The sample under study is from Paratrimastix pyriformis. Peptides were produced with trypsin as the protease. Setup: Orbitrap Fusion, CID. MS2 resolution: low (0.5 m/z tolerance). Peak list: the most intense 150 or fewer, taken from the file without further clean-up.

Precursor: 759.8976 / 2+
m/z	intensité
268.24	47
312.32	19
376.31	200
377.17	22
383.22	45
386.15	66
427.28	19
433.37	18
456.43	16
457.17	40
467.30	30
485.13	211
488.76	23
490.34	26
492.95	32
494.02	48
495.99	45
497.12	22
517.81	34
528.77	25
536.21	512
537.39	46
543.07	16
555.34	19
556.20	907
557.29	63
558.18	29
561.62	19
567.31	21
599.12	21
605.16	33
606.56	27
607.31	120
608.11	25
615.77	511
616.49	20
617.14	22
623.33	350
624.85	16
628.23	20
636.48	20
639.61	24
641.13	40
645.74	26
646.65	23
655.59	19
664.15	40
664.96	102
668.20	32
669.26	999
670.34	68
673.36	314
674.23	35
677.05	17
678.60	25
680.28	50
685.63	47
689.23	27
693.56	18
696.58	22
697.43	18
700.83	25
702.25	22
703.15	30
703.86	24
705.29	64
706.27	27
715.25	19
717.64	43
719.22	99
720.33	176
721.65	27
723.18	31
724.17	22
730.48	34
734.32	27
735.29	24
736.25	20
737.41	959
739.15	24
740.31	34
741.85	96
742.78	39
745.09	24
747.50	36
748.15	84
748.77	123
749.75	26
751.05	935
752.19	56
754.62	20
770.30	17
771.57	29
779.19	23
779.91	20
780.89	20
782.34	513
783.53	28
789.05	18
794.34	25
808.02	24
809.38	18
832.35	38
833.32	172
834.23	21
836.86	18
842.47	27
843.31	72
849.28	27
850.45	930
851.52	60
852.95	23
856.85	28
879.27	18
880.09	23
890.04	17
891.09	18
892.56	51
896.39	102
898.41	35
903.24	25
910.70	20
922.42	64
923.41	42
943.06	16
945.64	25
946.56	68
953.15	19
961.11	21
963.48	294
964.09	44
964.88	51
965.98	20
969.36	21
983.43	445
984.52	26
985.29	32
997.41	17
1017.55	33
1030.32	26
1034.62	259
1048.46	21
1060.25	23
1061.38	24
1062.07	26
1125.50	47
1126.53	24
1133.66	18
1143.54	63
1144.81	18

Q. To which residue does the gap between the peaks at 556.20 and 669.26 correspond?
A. It works out to 113.06, which fits leucine or isoleucine (L/I) (residue mass 113.08).

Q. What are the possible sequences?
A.
- [+42.0106]-MDPVALLNSC[+57.0215]K[+229.1629]: 99%

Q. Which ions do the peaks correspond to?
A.
376.31,y_1
377.17,y_1+i
386.15,b_3
457.17,a_4
485.13,b_4
536.21,y_2
537.39,y_2+i
556.20,b_5
557.29,b_5+i
607.31,y_9-H2O²⁺ or y_9-NH3²⁺
615.77,y_9²⁺
623.33,y_3
669.26,b_6
670.34,b_6+i
673.36,y_10²⁺
720.33,y_4-NH3
737.41,y_4
751.05,precursor-H2O²⁺
782.34,b_7
783.53,b_7+i
833.32,y_5-NH3
834.23,y_5-NH3+i
850.45,y_5
851.52,y_5+i
896.39,b_8
963.48,y_6
983.43,b_9
984.52,b_9+i
1017.55,y_7-NH3
1034.62,y_7
1125.50,b_10-H2O
1143.54,b_10

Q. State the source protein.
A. CoA-binding domain protein (PAPYR_3934, A0ABQ8UM43), residues 1 to 11.

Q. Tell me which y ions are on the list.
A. y1, y2, y3, y4, y5, y6, y7, y9 and y10.